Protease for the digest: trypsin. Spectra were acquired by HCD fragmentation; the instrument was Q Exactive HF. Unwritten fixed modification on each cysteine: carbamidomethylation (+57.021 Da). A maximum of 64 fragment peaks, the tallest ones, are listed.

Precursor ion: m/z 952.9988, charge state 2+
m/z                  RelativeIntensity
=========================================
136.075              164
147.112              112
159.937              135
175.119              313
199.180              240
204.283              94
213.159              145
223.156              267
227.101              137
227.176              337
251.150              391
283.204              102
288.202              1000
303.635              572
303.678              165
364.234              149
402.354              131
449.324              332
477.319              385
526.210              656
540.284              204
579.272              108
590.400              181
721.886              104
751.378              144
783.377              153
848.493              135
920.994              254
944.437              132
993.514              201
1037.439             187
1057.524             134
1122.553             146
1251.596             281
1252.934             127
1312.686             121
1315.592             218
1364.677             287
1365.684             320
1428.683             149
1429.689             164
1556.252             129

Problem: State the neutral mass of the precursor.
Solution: Subtract 1.00728 from the m/z and multiply the result by 2: 1903.983 Da.

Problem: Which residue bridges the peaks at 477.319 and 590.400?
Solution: Observed difference: 113.081. Matching residue: leucine or isoleucine (L/I). Residue mass: 113.084.

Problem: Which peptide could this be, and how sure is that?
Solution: LLLHLEELQM[+15.9949]EHDIR [99%]

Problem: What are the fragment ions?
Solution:
ion	m/z
y1+	175.119
y2+	288.202
y4+	540.284
y7+	944.437
y8+	1057.524
y10+	1315.592
y11+	1428.683
y12++	783.377
b2+	227.176
b4+	477.319
b5+	590.400
b7+	848.493
b11+	1365.684
y8-CH4SO+	993.514
y9-CH4SO+	1122.553
y10-CH4SO+	1251.596
y11-CH4SO+	1364.677
y12-CH4SO++	751.378
a2+	199.180
a4+	449.324
precursor-CH4SO++	920.994
internal-LH-CO	223.156
internal-LH	251.150
internal-LLH	364.234
y11+ 13C	1429.689

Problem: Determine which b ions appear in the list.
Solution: b2, b4, b5, b7 and b11.

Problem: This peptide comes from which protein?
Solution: Helicase MOV-10 (MOV10, Q9HCE1, Homo sapiens), residues 342 to 356.